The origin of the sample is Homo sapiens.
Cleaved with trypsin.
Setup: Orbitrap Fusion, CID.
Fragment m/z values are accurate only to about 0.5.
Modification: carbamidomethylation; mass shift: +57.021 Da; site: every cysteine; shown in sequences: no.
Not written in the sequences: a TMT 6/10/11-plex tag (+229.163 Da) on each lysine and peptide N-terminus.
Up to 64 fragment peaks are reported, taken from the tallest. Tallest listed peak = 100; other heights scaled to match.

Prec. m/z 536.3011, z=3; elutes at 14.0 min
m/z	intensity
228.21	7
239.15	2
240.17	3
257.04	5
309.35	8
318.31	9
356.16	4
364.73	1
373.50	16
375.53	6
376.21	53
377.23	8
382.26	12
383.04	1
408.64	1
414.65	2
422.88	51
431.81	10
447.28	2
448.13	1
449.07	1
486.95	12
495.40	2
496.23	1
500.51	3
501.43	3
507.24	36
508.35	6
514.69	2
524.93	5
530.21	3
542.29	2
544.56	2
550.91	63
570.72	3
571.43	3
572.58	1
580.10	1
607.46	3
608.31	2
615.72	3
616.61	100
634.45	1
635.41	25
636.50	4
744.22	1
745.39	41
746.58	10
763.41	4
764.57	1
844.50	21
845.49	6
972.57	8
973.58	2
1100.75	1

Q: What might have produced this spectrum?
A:
  ADSLEVQQMK - 99%

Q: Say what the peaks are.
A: y3^2 = 318.31 | b5^2 = 373.50 | y1 = 376.21 | y1 M+1 = 377.23 | y4^2 = 382.26 | b6^2 = 422.88 | y5^2 = 431.81 | b7^2 = 486.95 | y2 = 507.24 | y2 M+1 = 508.35 | b8^2 = 550.91 | b9-H2O^2 = 607.46 | b9^2 = 616.61 | y3 = 635.41 | y3 M+1 = 636.50 | b5 = 745.39 | b5 M+1 = 746.58 | y4 = 763.41 | y4 M+1 = 764.57 | b6 = 844.50 | b7 = 972.57